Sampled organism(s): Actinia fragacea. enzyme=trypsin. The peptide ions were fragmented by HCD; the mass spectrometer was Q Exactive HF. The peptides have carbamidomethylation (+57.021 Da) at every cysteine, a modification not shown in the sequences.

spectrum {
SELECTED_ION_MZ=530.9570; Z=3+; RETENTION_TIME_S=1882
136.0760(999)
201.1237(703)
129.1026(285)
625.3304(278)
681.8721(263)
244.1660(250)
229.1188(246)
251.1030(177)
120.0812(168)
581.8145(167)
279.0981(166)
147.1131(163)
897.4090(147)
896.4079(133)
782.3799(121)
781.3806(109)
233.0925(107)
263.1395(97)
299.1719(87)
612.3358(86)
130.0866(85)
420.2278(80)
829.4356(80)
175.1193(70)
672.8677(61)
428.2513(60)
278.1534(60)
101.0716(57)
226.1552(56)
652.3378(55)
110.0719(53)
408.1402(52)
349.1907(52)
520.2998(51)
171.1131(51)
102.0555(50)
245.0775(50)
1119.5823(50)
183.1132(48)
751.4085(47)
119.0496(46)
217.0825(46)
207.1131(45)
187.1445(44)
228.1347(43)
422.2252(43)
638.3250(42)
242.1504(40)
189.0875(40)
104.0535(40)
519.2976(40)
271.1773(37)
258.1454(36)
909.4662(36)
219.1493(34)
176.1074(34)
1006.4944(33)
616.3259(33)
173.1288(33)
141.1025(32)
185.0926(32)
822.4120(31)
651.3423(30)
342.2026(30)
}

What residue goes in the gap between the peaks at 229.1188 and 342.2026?
The gap amounts to 113.0838; the matching residue is leucine or isoleucine (L/I) at residue mass 113.0841.

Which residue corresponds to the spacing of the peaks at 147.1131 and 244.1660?
gap=97.0529; residue=proline (P); residue mass=97.0528

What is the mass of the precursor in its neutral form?
Take the m/z, subtract 1.00728, multiply what remains by 3, and you get 1589.849 Da.

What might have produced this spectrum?
DLLSPRPAEPSPSPK
Est. probability: 99%
Not ruled out: none found

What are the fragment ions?
201.1237 a2+ | 129.1026 y1-H2O+ | 625.3304 y12++ | 681.8721 y13++ | 244.1660 y2+ | 229.1188 b2+ | 581.8145 y11++ | 147.1131 y1+ | 612.3358 y6+ | 130.0866 y1-NH3+ | 672.8677 y13-H2O++ | 428.2513 y4+ | 226.1552 y2-H2O+ | 102.0555 imm. E | 258.1454 y5++ | 909.4662 y9+ | 616.3259 y12-H2O++ | 342.2026 b3+

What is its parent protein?
Uncharacterized protein LOC116288480 isoform X1 (LOC116288480, A0A6P8H6L8, Actinia tenebrosa), residues 67 to 81.

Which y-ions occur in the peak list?
y1, y2, y4, y5, y6, y9, y11, y12 and y13.

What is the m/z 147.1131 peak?
The ion at m/z 147.1131 is y1+, corresponding to the last residue (K), charge 1+.